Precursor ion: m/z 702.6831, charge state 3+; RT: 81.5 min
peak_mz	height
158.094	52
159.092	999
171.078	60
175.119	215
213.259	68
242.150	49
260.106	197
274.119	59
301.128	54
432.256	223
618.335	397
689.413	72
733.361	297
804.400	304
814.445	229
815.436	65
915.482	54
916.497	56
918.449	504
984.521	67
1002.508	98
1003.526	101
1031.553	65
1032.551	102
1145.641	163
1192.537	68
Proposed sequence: STDRLAGLTSWNADWSGLR (prob. 99%)
Modifications: none
Formula: C91H140N28O30
Mass error: -0.7 ppm
Matched intensity: 79%
Bond coverage: 9 of 18
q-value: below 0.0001
Annotated peaks:
m/z 159.092: imm. W
m/z 918.449: y8
m/z 618.335: y5
m/z 804.400: y7
m/z 733.361: y6
m/z 814.445: b8
m/z 432.256: y4
m/z 175.119: y1
m/z 1002.508: b10
m/z 984.521: b10-H2O
m/z 171.078: b2-H2O
m/z 274.119: int(SW)
m/z 301.128: int(WN)
m/z 915.482: b9
m/z 158.094: y1-NH3
m/z 242.150: int(LAG)

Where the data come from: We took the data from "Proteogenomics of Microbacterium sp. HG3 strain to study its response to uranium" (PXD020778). Sample source (organism): Microbacterium sp. Sample conditions: strain: HG3. Proteolytic enzyme: trypsin. Acquired on Q Exactive HF.